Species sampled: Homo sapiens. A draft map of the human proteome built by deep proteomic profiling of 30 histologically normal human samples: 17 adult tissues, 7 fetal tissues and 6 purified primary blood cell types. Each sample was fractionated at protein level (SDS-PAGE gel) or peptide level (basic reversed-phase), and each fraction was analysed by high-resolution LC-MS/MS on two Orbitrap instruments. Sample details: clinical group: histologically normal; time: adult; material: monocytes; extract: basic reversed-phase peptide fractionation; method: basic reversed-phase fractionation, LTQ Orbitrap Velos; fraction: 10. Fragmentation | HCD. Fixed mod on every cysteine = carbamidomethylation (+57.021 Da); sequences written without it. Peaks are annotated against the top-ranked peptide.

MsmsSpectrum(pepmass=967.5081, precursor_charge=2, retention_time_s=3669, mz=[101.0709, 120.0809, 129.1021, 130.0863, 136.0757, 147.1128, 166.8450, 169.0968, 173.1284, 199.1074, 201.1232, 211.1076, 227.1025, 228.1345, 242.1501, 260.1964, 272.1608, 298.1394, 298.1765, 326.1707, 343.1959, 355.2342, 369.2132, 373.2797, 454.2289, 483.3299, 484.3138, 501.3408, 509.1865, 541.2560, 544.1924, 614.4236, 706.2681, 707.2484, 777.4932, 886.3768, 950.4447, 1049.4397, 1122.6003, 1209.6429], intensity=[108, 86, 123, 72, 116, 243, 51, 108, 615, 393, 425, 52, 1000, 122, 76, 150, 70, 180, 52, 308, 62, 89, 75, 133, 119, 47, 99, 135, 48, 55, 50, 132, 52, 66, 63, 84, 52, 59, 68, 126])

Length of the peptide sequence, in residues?
Residues: 17.

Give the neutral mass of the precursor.
Evaluating 2 × (m/z − 1.00728) gives 1933.002 Da.

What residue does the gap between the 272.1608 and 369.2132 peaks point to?
The gap amounts to 97.0524; the matching residue is proline (P) at residue mass 97.0528.

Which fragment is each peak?
y1 (147.1128) | y2 (260.1964) | y3 (373.2797) | y4 (501.3408) | y5 (614.4236) | y6 (777.4932) | y9 (1122.6003) | y10 (1209.6429) | b2 (201.1232) | b3 (272.1608) | b4 (369.2132) | y1-H2O (129.1021) | y1-NH3 (130.0863) | y4-H2O (483.3299) | y4-NH3 (484.3138) | a2 (173.1284) | int(AP) (169.0968) | int(PE-CO) (199.1074) | int(PE) (227.1025) | int(VQ) (228.1345) | int(IQ) (242.1501) | int(APE) (298.1394) | int(PEV) (326.1707) | int(IQL) (355.2342) | int(PEVQ) (454.2289) | int(SEEY) (509.1865) | Imm-Q (101.0709) | Imm-Y (136.0757)

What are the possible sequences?
SLAPEVQSSEEYIQLLK
Confidence: secure

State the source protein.
Phosphatidylinositol 3-kinase regulatory subunit alpha (PIK3R1, P27986), residues 208 to 224.